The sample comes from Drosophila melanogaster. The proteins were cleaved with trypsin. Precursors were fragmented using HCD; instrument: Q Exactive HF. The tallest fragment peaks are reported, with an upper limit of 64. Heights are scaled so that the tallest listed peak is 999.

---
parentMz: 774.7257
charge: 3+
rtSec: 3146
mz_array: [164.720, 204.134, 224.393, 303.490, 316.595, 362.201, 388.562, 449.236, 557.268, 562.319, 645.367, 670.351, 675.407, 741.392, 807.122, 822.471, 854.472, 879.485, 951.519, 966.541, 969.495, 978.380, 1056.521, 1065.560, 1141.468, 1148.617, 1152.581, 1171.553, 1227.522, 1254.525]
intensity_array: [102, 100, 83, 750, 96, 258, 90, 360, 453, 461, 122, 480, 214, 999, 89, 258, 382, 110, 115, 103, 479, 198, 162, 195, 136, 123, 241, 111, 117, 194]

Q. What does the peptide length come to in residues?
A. 22 residues long.

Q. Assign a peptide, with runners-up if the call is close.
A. RAVDDIALDSNSNEFLLSSAGK [almost certain, 99%]

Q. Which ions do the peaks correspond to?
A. {"y2": 204.134, "y4": 362.201, "y5": 449.236, "b5": 557.268, "y6": 562.319, "b6": 670.351, "y7": 675.407, "b7": 741.392, "y8": 822.471, "b8": 854.472, "y9": 951.519, "b9": 969.495, "b10": 1056.521, "y10": 1065.560, "y11": 1152.581}

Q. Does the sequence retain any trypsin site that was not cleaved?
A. Missed cleavage count: 1; located after R1.

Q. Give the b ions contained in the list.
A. b5, b6, b7, b8, b9 and b10.

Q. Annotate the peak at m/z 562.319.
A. That peak, m/z 562.319, is y6: the last 6 residues (LSSAGK), charge 1+.

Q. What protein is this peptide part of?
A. Rab proteins geranylgeranyltransferase component A (Rep, Q9V8W3), residues 278 to 299.